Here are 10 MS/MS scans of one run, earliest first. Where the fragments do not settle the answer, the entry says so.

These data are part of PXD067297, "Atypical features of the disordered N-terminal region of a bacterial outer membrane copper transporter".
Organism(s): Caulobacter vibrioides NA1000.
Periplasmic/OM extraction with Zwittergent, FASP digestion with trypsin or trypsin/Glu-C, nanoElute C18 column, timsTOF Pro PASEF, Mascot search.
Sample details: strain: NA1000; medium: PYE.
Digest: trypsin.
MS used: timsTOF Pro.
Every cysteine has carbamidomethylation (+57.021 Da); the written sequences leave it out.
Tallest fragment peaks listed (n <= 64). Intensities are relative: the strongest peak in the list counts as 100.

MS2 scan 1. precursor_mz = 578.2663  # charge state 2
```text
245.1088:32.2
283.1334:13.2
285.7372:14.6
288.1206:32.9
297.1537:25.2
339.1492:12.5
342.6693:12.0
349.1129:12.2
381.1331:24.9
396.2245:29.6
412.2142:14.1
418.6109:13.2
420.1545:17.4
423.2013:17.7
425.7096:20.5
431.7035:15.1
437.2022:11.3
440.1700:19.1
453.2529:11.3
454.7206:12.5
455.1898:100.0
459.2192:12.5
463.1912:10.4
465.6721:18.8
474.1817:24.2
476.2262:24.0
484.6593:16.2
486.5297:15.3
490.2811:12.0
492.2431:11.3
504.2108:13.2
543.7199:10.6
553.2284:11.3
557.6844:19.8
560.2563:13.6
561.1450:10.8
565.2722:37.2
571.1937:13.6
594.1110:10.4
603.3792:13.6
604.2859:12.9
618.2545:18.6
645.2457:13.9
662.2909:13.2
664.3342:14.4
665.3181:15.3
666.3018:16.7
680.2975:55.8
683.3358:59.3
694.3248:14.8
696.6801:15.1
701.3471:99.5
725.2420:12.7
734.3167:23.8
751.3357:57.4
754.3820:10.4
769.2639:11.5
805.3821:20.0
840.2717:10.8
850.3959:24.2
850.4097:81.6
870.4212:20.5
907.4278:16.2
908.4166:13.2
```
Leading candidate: GPNDAPQAVGTE (0.99)
Precursor error: -2.0 ppm
Residues the ladder does not order: G1-A5, T11-E12
Annotation: 288.1206 y3-H2O | 297.1537 int(APQ) | 396.2245 int(PQAV) | 455.1898 b5 | 476.2262 y5 | 604.2859 y6 | 662.2909 b7-H2O | 680.2975 b7 | 683.3358 y7-H2O | 701.3471 y7 | 734.3167 b8-NH3 | 751.3357 b8 | 754.3820 y8-H2O | 850.4097 b9 | 907.4278 b10

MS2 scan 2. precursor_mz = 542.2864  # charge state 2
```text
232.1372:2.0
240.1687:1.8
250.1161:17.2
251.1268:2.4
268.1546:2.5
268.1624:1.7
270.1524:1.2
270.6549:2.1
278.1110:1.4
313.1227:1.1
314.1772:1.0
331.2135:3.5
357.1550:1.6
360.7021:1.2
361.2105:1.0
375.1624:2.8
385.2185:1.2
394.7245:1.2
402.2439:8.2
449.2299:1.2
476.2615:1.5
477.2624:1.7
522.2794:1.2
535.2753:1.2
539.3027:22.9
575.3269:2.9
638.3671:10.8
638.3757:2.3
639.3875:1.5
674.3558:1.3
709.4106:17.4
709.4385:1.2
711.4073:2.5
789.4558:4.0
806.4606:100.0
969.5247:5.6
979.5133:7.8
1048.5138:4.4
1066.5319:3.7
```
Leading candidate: NYPAVHAVGR (0.99)
Precursor error: -3.6 ppm
Residues the ladder does not order: G9-R10
Annotation: 232.1372 y2 | 250.1161 a2 | 268.1624 int(PAV) | 270.1524 y5++ | 278.1110 b2 | 314.1772 y3-NH3 | 331.2135 y3 | 357.1550 b3-H2O | 375.1624 b3 | 385.2185 y4-NH3 | 402.2439 y4 | 476.2615 int(PAVHA) | 522.2794 y5-NH3 | 539.3027 y5 | 575.3269 int(PAVHAV) | 638.3757 y6 | 709.4106 y7 | 806.4606 y8 | 969.5247 y9

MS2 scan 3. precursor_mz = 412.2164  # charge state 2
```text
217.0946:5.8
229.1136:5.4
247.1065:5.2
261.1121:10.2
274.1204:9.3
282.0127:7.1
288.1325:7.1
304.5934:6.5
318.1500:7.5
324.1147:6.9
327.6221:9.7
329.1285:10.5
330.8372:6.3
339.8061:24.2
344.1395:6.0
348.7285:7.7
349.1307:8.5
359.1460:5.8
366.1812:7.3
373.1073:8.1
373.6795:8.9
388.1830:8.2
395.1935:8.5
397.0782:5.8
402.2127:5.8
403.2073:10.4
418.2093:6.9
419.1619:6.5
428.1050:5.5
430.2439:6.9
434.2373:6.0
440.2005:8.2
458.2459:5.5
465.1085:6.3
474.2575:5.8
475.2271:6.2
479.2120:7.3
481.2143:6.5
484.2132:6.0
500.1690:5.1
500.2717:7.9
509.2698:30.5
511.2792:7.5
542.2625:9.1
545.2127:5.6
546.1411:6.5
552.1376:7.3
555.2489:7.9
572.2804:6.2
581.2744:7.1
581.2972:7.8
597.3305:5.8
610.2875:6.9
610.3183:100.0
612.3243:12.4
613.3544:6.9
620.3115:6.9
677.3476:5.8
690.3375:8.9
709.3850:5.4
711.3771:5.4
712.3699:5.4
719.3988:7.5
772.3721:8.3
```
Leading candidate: NVTGFSAK (0.60); or something unlisted (0.40)
Annotation: 403.2073 p-H2O++ | 434.2373 y4-H2O | 509.2698 y5 | 610.3183 y6 | 709.3850 y7

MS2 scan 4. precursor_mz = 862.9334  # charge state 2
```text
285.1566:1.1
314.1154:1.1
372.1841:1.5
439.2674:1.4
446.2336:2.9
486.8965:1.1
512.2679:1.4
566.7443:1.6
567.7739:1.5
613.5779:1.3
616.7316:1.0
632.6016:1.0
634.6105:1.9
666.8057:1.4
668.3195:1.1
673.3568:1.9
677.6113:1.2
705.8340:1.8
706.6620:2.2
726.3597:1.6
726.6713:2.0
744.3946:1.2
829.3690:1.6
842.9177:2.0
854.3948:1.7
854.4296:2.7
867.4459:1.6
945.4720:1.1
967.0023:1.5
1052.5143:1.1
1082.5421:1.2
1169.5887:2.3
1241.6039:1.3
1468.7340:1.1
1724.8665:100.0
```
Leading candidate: SLGNIASHSNAGAVSSPR (0.90)
Precursor error: -4.6 ppm
Residues the ladder does not order: S1-N4, I5-A6, G12-V14, S15-R18
Annotation: 372.1841 b4 | 446.2336 y4 | 673.3568 y7 | 744.3946 y8 | 854.4296 p-NH3++ | 867.4459 b9 | 945.4720 y10 | 1052.5143 b11 | 1082.5421 y11 | 1169.5887 y12 | 1724.8665 p

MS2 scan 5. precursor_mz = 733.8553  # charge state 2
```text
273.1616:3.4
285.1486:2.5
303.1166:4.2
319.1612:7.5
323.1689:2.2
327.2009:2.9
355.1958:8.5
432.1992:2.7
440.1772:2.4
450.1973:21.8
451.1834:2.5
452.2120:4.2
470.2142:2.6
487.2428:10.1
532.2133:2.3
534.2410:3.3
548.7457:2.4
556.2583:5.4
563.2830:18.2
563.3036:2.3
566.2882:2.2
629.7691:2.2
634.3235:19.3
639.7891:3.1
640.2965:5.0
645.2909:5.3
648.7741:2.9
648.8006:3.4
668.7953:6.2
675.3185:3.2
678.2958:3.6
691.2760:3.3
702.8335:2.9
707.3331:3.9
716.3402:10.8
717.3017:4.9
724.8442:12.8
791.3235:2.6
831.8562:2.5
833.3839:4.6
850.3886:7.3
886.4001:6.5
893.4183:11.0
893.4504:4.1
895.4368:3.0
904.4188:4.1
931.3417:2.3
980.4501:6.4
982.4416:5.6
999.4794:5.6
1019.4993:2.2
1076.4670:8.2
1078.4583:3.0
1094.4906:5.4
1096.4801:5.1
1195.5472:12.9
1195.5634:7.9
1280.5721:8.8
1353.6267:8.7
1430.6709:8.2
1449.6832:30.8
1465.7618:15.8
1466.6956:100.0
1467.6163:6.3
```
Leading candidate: LGTTNSCVAIMDGK (0.99)
Precursor error: +3.8 ppm
Residues the ladder does not order: C7-V8, D12-K14
Annotation: 319.1612 y3 | 355.1958 b4-H2O | 432.1992 y4-H2O | 450.1973 y4 | 487.2428 b5 | 563.2830 y5 | 634.3235 y6 | 639.7891 y12-H2O++ | 640.2965 y12-NH3++ | 648.8006 y12++ | 668.7953 y13-NH3++ | 724.8442 p-H2O++ | 833.3839 b8 | 886.4001 b9-H2O | 893.4183 y8 | 904.4188 b9 | 980.4501 y9 | 999.4794 b10-H2O | 1076.4670 y10-H2O | 1094.4906 y10 | 1195.5472 y11 | 1353.6267 y13 | 1466.6956 p

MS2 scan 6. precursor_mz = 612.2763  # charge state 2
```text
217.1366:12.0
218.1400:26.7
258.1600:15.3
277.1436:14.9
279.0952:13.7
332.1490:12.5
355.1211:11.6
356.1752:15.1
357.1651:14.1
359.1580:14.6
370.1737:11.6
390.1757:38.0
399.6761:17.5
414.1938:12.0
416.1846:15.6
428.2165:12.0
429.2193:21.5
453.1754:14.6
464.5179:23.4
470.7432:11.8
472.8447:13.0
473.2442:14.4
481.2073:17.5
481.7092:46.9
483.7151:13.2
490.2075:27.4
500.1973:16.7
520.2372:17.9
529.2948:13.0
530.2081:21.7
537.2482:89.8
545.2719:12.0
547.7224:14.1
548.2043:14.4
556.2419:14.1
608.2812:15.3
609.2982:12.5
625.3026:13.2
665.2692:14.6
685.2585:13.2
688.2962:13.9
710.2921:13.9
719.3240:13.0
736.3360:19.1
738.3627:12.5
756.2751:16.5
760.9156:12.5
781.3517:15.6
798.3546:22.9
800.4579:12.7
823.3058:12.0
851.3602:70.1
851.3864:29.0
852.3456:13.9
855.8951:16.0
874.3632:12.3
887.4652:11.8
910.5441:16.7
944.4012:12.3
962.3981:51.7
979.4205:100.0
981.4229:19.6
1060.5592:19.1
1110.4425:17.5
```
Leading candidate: LMQDQAFHAY (0.99)
Precursor error: -4.9 ppm
Residues the ladder does not order: H8-Y10
Annotation: 217.1366 a2 | 390.1757 y3 | 481.2073 y8-H2O++ | 481.7092 y8-NH3++ | 490.2075 y8++ | 537.2482 y4 | 608.2812 y5 | 719.3240 y6-NH3 | 736.3360 y6 | 851.3602 y7 | 962.3981 y8-NH3 | 979.4205 y8 | 1110.4425 y9

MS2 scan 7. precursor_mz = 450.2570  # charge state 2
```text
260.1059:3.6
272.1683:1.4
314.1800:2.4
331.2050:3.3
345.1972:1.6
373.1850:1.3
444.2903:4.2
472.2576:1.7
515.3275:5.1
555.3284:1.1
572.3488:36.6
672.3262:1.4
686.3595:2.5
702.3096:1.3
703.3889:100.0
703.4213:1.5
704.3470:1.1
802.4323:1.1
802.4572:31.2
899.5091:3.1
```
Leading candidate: PVMGAIVGR (0.99)
Precursor error: -7.1 ppm
Residues the ladder does not order: V7-R9
Annotation: 260.1059 int(MGA) | 314.1800 y3-NH3 | 331.2050 y3 | 444.2903 y4 | 515.3275 y5 | 572.3488 y6 | 686.3595 y7-NH3 | 703.3889 y7 | 802.4572 y8 | 899.5091 p

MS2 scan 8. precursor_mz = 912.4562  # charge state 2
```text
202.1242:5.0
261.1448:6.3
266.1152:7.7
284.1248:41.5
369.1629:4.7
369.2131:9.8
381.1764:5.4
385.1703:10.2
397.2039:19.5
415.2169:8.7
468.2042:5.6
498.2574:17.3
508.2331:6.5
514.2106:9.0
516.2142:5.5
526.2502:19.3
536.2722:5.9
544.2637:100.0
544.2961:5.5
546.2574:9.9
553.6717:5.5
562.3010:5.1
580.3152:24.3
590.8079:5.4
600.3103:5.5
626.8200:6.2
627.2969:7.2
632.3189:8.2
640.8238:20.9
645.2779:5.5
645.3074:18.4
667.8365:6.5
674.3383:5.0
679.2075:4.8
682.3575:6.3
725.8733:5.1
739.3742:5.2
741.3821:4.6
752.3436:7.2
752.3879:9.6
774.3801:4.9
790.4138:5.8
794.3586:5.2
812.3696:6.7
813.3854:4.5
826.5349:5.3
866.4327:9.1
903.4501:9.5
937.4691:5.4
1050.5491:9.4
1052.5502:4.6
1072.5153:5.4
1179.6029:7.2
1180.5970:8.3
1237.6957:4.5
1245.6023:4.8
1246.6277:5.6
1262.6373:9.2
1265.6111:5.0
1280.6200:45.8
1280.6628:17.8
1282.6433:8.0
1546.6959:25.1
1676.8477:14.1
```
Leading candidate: ATGPGPVTAGQIETPADIE (0.90)
Precursor error: +1.6 ppm
Residues the ladder does not order: A1-V7, T8-A9, G10-Q11, P15-D17
Annotation: 261.1448 y2 | 284.1248 int(PAD) | 369.2131 int(PVTA) | 385.1703 int(TPAD) | 526.2502 y5-H2O | 544.2637 y5 | 562.3010 b7-H2O | 580.3152 b7 | 627.2969 y6-H2O | 645.3074 y6 | 752.3879 b9 | 903.4501 p-H2O++ | 937.4691 b11 | 1050.5491 b12 | 1072.5153 y10 | 1179.6029 b13 | 1180.5970 b13 isotope | 1262.6373 b14-H2O | 1280.6628 b14 | 1676.8477 b18

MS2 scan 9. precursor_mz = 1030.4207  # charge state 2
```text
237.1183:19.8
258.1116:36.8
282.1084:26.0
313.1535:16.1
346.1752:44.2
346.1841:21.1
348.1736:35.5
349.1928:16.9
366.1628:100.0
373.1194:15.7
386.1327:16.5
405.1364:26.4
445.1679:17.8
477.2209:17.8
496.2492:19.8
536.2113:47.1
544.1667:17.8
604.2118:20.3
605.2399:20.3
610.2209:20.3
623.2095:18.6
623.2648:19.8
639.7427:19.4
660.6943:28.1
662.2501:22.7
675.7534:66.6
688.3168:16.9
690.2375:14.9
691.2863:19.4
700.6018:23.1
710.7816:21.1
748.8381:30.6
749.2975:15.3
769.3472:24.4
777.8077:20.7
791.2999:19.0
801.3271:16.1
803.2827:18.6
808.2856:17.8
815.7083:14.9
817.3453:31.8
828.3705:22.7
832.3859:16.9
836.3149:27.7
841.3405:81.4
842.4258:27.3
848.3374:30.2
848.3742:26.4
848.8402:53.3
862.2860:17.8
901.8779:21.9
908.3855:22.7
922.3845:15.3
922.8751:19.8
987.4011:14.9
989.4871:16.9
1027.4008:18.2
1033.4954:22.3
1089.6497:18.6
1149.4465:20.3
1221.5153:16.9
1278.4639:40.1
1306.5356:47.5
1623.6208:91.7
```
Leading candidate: TMIPCDVTDDASMDAAFAE (0.70); or something unlisted (0.30)
Annotation: 346.1752 b3 | 366.1628 y3 | 623.2648 y6 | 817.3453 b7 | 841.3405 y8 | 1027.4008 y10 | 1306.5356 b12 | 1623.6208 b15

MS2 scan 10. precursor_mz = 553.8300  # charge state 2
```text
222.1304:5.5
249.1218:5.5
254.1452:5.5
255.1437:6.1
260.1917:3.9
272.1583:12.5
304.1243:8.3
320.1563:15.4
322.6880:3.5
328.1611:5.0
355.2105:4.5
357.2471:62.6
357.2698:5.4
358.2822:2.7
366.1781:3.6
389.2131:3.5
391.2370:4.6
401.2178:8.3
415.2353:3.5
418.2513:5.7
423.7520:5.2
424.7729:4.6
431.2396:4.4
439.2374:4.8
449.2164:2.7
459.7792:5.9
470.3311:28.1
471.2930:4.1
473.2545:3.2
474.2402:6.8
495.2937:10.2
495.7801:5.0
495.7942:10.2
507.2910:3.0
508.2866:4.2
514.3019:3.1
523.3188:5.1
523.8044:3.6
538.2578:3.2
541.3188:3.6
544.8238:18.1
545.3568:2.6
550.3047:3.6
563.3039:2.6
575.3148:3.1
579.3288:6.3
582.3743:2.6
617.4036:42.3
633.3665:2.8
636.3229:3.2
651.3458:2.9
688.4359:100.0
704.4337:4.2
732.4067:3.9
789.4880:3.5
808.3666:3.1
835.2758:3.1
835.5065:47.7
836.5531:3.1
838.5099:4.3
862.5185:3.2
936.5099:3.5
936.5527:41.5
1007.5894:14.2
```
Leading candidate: VATFAFLPLK (0.99)
Precursor error: -7.3 ppm
Residues the ladder does not order: L9-K10
Annotation: 249.1218 int(TF) | 254.1452 b3-H2O | 260.1917 y2 | 272.1583 b3 | 320.1563 int(ATF) | 357.2471 y3 | 366.1781 int(FAF) | 401.2178 b4-H2O | 418.2513 y7++ | 459.7792 y8-H2O++ | 470.3311 y4 | 471.2930 int(FLPL) | 495.2937 y9-H2O++ | 495.7801 y9-NH3++ | 495.7942 y9-H2O++ isotope | 544.8238 p-H2O++ | 617.4036 y5 | 688.4359 y6 | 732.4067 b7-H2O | 835.5065 y7 | 936.5527 y8 | 1007.5894 y9